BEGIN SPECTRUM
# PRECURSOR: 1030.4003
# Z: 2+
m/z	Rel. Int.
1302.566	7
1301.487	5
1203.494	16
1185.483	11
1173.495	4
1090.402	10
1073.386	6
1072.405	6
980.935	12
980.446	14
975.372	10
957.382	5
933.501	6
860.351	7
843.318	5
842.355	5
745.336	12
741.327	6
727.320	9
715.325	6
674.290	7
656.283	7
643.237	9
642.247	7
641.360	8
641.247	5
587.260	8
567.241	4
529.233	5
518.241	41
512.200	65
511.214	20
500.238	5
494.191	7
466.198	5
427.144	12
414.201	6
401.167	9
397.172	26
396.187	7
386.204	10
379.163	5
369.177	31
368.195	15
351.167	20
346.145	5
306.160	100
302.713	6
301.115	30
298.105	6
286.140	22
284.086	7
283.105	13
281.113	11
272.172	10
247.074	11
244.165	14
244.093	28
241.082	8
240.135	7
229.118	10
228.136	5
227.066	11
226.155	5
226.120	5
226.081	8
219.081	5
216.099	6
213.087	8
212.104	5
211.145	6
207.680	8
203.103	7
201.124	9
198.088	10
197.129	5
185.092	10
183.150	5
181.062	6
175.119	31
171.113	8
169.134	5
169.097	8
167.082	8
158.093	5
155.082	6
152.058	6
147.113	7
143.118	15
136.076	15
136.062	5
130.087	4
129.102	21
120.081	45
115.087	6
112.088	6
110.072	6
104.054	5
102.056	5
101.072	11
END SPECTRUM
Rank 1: QDGIDMVLDDDASS(ph)PDMR (95%)
Mods: phosphorylation on S14
Formula: C78H127N22O37PS2
Theoretical neutral mass: 2058.7912 Da
Intensity explained: 59%
Bonds covered: 10 of 17
Neutral mass: 2058.786 Da
Order not shown by the fragments: Q1-D2, M6-V7, L8-D9, A12-S14, P15-D16
Peak identities: {"a1": 101.072, "immonium M": 104.054, "immonium R-NH3": 112.088, "int GI-CO": 143.118, "y1-NH3": 158.093, "int GI": 171.113, "y1": 175.119, "int PD-CO": 185.092, "int ID-CO": 201.124, "int PD": 213.087, "a2": 216.099, "int DM-CO": 219.081, "b2-H2O": 226.081, "b2-NH3": 227.066, "int ID": 229.118, "b2": 244.093, "int DM": 247.074, "b3-H2O": 283.105, "b3-NH3": 284.086, "int DGI": 286.140, "b3": 301.115, "y2": 306.160, "int DMV": 346.145, "a4": 386.204, "b4-H2O": 396.187, "b4-NH3": 397.172, "int DGID": 401.167, "b4": 414.201, "y4-H2O": 500.238, "b5-H2O": 511.214, "b5-NH3": 512.200, "y4": 518.241, "b5": 529.233, "y5-H3PO4": 587.260, "b6-H2O": 642.247, "b6-NH3": 643.237, "y6-H3PO4": 674.290, "b7-H2O": 741.327, "y7-H3PO4": 745.336, "y7": 843.318, "y8-H3PO4": 860.351, "y17-H2O++": 957.382, "y9-H3PO4": 975.372, "y9": 1073.386, "y10-H3PO4": 1090.402, "y11-H3PO4": 1203.494, "y11": 1301.487, "y12-H3PO4": 1302.566}

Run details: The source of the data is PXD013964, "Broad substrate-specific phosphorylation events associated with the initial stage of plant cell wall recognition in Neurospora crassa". The specimen is from Neurospora crassa. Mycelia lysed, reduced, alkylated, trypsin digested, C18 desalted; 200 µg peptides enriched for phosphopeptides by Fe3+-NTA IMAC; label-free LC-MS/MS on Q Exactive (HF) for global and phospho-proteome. Experimental condition: strain: FGSC 2489; genotype: wild type; medium: Vogel's salts, pre-grown on 2% sucrose; treatment: D-glucose; dose: 2 mM; time: 2 minute; extract: IMAC phosphopeptide enrichment.